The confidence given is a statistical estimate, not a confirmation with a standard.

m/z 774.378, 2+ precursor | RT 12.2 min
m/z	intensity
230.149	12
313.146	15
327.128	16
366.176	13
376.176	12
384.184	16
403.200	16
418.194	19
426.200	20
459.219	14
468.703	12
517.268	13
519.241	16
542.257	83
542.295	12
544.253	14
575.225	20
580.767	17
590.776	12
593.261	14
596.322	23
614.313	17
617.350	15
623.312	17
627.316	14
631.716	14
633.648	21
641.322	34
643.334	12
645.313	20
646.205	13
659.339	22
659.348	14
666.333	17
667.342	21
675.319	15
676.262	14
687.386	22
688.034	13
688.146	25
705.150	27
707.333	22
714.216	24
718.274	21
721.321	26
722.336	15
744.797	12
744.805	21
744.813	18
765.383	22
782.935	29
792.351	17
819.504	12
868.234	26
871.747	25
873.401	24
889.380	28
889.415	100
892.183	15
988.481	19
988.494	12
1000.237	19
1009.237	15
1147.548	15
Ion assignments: 384.184 b5-18, 542.257 b7-18, 641.322 b8-18, 659.339 b8, 721.321 y6, 722.336 y15-17^2+, 765.383 precursor-18^2+, 792.351 y7, 889.415 y8, 988.481 y9
Proposed sequence: SAAATSAVPAPNHQPE - high, 90%
Calculated mass: 1546.7376 Da
Matched intensity: 27%
Source protein: Aldehyde dehydrogenase, mitochondrial (Aldh2, P47738)
Protein's organism: Mus musculus
Measured neutral mass: 1546.741 Da
Stretches of unproven order: S1-A7, P11-E16

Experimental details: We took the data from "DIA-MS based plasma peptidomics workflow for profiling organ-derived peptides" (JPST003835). The biological source of the sample is Mus musculus. Sample conditions: material: liver; extract: endogenous peptide extract. A protease was not used on the sample before the peptides were measured. Instrument = timsTOF HT.